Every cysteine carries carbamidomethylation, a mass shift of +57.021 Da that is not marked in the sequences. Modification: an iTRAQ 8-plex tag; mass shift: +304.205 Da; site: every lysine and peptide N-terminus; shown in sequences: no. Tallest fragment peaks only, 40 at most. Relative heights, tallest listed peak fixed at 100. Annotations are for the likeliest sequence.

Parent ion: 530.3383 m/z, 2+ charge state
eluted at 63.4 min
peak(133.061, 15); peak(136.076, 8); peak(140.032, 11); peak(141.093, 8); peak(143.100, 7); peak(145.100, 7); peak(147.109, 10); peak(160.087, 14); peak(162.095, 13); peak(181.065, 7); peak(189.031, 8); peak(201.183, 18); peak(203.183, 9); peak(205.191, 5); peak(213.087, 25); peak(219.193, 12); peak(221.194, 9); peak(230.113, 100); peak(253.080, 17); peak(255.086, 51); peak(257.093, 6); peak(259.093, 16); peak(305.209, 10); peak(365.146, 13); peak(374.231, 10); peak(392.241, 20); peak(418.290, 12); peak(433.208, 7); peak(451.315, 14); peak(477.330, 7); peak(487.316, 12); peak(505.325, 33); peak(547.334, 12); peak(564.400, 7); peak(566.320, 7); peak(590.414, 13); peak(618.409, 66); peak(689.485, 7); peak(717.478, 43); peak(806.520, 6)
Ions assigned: y1 = 133.061 | y2-NH3 = 213.087 | y2 = 230.113 | cleaved tag = 305.209 | b1 = 392.241 | a2 = 477.330 | b2-H2O = 487.316 | b2 = 505.325 | a3 = 590.414 | b3 = 618.409 | a4 = 689.485 | b4 = 717.478
Interpretation: SLLVIPN
Match confidence: 99%
PTMs: only the fixed ones
Molecular formula: C42[13C]7H86N11[15N]O13
Monoisotopic mass: 1058.6643 Da
Precursor error: -2.1 ppm
Intensity explained: 52%
Source protein: T-complex protein 1 subunit alpha (TCP1, P17987)
Residues: 444-450
Organism: Homo sapiens
Specificity: one end was not made by the enzyme

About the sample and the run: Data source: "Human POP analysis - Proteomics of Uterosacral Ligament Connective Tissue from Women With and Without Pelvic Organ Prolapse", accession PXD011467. The sample was obtained from Homo sapiens. Sample details: material: uterosacral ligament connective tissue. Enzymatic digestion was performed using trypsin. The measurements were made on Q Exactive.